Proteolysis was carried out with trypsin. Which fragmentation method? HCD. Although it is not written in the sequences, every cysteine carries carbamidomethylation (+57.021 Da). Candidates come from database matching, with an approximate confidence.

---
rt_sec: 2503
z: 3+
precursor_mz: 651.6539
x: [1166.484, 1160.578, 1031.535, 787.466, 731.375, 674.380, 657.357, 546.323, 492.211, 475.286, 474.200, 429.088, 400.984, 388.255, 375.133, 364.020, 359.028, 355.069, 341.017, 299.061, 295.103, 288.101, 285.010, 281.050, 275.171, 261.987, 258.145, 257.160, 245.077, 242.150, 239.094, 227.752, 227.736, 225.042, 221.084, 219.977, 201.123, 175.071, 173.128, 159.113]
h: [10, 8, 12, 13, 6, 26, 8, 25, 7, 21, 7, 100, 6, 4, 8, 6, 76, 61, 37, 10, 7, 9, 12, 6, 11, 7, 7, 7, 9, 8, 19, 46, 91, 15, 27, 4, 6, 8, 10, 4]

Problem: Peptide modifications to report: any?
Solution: No.

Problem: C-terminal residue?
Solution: Lysine, K.

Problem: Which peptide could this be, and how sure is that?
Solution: SSMSVTSLEDELQASIQK (almost certain)

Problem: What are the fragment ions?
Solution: 175.07 (b2) | 257.16 (y2-H2O) | 258.15 (y2-NH3) | 275.17 (y2) | 288.10 (b3-H2O) | 375.13 (b4-H2O) | 388.26 (y3) | 474.20 (b5-H2O) | 475.29 (y4) | 492.21 (b5) | 546.32 (y5) | 657.36 (y6-NH3) | 674.38 (y6) | 731.38 (y13^2+) | 787.47 (y7) | 1031.54 (y9) | 1160.58 (y10) | 1166.48 (b11)

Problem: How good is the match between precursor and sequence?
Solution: -0.5 ppm, based on a calculated m/z of 651.6542.